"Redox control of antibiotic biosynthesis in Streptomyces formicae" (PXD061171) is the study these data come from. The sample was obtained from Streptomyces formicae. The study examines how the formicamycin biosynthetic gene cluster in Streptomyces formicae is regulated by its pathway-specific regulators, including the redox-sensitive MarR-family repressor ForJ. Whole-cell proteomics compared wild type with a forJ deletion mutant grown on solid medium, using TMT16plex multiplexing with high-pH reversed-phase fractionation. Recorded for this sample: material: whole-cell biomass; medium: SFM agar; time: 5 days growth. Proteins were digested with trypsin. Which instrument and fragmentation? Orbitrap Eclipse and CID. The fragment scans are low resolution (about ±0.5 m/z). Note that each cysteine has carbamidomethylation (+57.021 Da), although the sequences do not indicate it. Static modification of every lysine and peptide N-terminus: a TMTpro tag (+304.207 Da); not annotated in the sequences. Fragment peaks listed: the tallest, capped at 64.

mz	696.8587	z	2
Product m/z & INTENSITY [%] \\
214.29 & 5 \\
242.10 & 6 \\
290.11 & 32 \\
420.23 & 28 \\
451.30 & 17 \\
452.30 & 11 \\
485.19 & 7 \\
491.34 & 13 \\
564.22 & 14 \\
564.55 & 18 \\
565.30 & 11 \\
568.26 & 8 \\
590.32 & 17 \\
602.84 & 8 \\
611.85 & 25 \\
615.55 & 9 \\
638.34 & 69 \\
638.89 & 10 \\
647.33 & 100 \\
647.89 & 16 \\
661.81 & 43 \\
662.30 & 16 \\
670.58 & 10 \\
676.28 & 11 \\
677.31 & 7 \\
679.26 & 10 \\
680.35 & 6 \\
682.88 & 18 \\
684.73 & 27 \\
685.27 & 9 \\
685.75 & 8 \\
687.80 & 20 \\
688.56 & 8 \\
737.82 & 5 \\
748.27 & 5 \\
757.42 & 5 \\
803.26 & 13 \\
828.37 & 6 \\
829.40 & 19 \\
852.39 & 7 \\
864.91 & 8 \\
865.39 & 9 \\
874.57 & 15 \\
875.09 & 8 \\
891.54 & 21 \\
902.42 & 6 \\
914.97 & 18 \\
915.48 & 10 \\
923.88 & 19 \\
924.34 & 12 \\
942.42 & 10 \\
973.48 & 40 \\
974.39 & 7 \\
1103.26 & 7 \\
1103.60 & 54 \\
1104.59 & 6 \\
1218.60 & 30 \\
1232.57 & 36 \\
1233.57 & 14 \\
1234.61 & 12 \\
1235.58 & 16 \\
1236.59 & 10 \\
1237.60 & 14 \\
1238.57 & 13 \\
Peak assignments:
290.11  y2
420.23  b1
485.19  y4-NH3
491.34  b2
590.32  b3
647.33  b4
687.80  precursor-H2O²⁺
803.26  y7
891.54  b6
902.42  y8
973.48  y9
974.39  y9 isotope
1103.60  b8
1104.59  b8 isotope
1218.60  b9
Likeliest peptide: DAVGPFPDDR 99%
Calculated mass: 1391.7006 Da; Share of listed intensity explained: 37%; From protein: Malonyl CoA-acyl carrier protein transacylase (KY5_7334, A0A291QLB3); Position in protein: 2305-2314; Residues the ladder does not order: P5-F6, P7-D8